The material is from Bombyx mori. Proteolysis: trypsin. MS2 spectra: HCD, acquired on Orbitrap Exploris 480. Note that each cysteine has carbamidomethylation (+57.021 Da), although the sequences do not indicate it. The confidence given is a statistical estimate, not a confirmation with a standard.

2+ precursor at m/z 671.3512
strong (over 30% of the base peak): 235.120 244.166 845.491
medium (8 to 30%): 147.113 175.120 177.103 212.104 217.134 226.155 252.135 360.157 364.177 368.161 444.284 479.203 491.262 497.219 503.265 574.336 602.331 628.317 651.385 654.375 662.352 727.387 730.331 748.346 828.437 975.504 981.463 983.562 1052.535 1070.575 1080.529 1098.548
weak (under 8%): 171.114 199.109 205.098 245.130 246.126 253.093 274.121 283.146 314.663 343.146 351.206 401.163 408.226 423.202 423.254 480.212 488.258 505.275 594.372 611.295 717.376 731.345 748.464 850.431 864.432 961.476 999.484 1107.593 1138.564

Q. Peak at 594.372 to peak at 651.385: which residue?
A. The residue matching the gap of 57.013 is glycine (G), residue mass 57.021.

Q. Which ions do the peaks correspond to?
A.
| m/z | ion |
|---|---|
| 147.113 | y1 |
| 244.166 | y2 |
| 594.372 | y6 |
| 651.385 | y7 |
| 845.491 | y9 |
| 423.254 | y9++ |
| 1107.593 | y11 |
| 235.120 | b2 |
| 497.219 | b4 |
| 748.346 | b7 |
| 423.202 | b8++ |
| 999.484 | b10 |
| 1098.548 | b11 |
| 226.155 | y2-H2O |
| 364.177 | b3-H2O |
| 479.203 | b4-H2O |
| 730.331 | b7-H2O |
| 981.463 | b10-H2O |
| 1080.529 | b11-H2O |
| 662.352 | parent-H2O++ |
| 217.134 | internal PF-CO |
| 245.130 | internal PF |
| 252.135 | internal PPG |
| 351.206 | internal PPGV |
| 360.157 | internal PFD |
| 503.265 | internal PPGPPG |

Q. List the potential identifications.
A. HPFDPPGPPGVPK
Reliability: confident, 99%
Competing matches: n/a
Looks chimeric with: GFYFTVHSQTR (2+), giving y1 175.120, b2 205.098, b3 368.161, y4 491.262, y5 628.317, y6 727.387, y7 828.437, y8 975.504, y9 1138.564